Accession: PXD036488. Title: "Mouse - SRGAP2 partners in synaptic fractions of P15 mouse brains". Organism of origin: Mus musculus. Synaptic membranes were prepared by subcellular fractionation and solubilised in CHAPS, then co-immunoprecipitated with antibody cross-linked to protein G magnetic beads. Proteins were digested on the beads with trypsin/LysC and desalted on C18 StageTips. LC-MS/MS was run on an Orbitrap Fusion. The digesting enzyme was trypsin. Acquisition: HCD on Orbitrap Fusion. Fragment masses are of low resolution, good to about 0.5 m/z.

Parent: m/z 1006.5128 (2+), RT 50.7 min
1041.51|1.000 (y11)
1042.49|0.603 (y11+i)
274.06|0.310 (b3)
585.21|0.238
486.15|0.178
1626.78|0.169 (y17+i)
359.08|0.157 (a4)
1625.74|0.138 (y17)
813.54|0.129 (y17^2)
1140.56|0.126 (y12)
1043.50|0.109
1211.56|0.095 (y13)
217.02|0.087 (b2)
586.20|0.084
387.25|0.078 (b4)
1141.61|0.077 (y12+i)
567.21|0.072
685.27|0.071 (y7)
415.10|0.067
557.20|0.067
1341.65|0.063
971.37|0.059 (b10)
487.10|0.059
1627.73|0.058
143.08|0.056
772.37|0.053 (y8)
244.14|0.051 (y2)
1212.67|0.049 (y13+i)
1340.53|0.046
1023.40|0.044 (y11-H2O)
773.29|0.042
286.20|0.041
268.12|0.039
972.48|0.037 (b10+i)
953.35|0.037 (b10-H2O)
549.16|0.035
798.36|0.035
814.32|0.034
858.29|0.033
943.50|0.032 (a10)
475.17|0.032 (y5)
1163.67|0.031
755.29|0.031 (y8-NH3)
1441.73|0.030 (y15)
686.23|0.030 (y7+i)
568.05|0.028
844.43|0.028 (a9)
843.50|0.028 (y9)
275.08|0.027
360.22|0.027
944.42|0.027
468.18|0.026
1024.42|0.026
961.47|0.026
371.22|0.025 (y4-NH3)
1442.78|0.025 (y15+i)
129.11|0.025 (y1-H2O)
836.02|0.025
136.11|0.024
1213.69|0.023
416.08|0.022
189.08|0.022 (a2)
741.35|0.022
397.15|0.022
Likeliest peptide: SEGIPSTEAVPTASPLSGSPK
Est. probability: 0.99
Formula: C86H142N22O33 | Calculated mass: 2011.0110 Da | Error: +0.0 ppm | Share of listed intensity explained: 68% | Protein: Mitogen-activated protein kinase kinase kinase 13 (Map3k13, Q1HKZ5) | Position in protein: 553-573 | Protein's organism: Mus musculus